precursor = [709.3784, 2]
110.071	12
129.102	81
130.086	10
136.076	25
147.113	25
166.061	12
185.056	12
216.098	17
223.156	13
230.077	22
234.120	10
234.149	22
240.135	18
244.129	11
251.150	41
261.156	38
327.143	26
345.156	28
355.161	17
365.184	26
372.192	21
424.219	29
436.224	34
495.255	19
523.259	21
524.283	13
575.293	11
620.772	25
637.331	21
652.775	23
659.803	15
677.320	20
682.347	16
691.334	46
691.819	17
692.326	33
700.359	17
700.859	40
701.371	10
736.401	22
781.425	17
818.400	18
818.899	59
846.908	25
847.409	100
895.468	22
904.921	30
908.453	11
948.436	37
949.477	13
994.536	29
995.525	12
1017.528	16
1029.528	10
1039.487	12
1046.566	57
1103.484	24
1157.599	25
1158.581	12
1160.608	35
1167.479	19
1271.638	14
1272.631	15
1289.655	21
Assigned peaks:
147.113: y1
261.156: y2
424.219: y3
637.331: y5
736.401: y6
1046.566: y9
1160.608: y10
1289.655: y11
372.192: b3
682.347: b6
781.425: b7
895.468: b8
994.536: b9
1157.599: b10
1271.638: b11
129.102: y1-H2O
130.086: y1-NH3
244.129: y2-NH3
1029.528: y9-NH3
1272.631: y11-NH3
240.135: b2-H2O
355.161: b3-NH3
700.859: p-NH3++
524.283: int. PNVVN
136.076: Y immonium
Assignment: KENPNVVNVYNK (0.99)
Calculated monoisotopic mass: 1416.7361 Da | Precursor error: +4.3 ppm | Intensity explained: 41% | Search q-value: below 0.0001 | Source protein: Alkyl hydroperoxide reductase/ Thiol specific antioxidant/ Mal allergen (Celly_2819, F0RBI6) | Location: 275-286 | Taxon: Cellulophaga lytica

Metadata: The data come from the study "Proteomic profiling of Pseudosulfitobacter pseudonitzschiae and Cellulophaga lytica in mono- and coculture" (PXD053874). Organisms in this study: Cellulophaga lytica and Pseudosulfitobacter pseudonitzschiae. Conditions of this sample: material: cells from agar colonies; medium: RMAR agar (1.2% agar). The peptides result from digestion with trypsin. Spectra were acquired by HCD fragmentation; the instrument was Orbitrap Exploris 480.